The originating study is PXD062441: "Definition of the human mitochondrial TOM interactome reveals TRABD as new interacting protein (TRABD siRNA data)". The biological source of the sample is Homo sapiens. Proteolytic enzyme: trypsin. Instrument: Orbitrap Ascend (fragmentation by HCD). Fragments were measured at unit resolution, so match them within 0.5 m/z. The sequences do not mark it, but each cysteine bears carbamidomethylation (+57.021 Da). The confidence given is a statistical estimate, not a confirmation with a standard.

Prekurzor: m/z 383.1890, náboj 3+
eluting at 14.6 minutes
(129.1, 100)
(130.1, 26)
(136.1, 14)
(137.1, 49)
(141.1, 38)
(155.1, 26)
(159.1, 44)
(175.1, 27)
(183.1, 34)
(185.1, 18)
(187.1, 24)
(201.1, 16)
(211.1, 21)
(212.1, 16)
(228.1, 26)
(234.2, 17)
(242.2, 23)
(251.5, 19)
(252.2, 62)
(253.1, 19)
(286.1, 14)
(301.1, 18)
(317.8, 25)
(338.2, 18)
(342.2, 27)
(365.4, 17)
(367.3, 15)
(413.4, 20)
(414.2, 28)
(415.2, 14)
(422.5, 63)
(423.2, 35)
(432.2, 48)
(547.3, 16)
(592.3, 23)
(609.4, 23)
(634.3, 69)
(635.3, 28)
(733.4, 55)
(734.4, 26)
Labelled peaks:
175.1,y1
432.2,y3
547.3,y4
634.3,y5
317.8,y5++
733.4,y6
367.3,y6++
187.1,b2
286.1,b3
301.1,b6++
159.1,a2
635.3,y5 isotope
734.4,y6 isotope
Best candidate: GEVQ(deam)VSDKER
Certainty: 0.95
Theoretical neutral mass: 1146.5517 Da
Bond coverage: 7 of 9
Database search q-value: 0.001
From protein: Ribosome maturation protein SBDS (SBDS, Q9Y3A5)
Location: 91-100
Order taken from the database: G1-E2, K8-E9